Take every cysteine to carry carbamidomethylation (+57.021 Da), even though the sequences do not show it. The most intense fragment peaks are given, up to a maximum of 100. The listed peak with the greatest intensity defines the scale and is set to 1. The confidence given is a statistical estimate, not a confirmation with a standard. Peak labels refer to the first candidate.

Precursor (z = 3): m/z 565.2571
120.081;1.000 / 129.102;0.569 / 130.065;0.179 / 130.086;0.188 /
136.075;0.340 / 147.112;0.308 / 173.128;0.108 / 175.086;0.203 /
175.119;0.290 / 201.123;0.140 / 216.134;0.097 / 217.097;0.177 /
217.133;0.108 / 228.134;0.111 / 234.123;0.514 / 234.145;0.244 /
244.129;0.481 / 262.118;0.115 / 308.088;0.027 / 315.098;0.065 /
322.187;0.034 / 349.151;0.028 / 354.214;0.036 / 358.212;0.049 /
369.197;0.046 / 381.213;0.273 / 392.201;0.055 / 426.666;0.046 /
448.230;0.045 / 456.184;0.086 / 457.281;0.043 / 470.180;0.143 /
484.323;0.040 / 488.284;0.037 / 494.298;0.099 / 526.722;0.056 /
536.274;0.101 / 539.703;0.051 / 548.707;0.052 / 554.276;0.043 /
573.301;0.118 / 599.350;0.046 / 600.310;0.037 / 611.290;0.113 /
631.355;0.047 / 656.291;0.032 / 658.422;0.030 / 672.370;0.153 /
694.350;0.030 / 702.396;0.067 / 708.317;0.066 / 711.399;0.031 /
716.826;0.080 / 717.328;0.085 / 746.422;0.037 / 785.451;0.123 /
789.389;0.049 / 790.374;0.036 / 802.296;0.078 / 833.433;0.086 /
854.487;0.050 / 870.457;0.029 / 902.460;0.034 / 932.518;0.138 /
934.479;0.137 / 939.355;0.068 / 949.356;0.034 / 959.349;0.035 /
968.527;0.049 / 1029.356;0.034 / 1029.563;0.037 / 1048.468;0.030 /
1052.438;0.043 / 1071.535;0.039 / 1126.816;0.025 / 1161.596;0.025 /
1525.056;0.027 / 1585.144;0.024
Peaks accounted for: 120.081 [imm(F)]; 129.102 [y1-H2O]; 130.086 [y1-NH3]; 147.112 [y1]; 216.134 [y2-H2O]; 234.123 [a2]; 234.145 [y2]; 262.118 [b2]; 322.187 [internal AHL]; 349.151 [b3]; 381.213 [y3]; 494.298 [y4]; 536.274 [y9 2+]; 631.355 [y5]; 702.396 [y6]; 708.317 [y12-NH3 2+]; 716.826 [y12 2+]; 717.328 [y12 2+ M+1]; 833.433 [y7]; 934.479 [y8]; 1071.535 [y9]
Likeliest peptide: NFSCNHTMAHLFSK
How sure: near certain
Modified residues: only the fixed ones
Formula: C73H108N22O21S2
Calculated monoisotopic mass: 1692.7501 Da
Matched intensity: 47%
Observed mass: 1692.749 Da
Order not fixed by the main ion series: N1-F2, C4-N5

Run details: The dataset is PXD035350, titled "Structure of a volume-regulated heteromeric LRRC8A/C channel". The study's record names Homo sapiens and Mus musculus. Affinity-purified LRRC8A/C volume-regulated anion channel complexes from HEK293 cells (endogenous or overexpressed) were analysed by targeted mass spectrometry. Heavy-labelled reference peptides were used to determine the absolute ratio of LRRC8A to LRRC8C subunits. The protein sample was treated with trypsin for digestion. Instrument for these spectra: Orbitrap Exploris 480.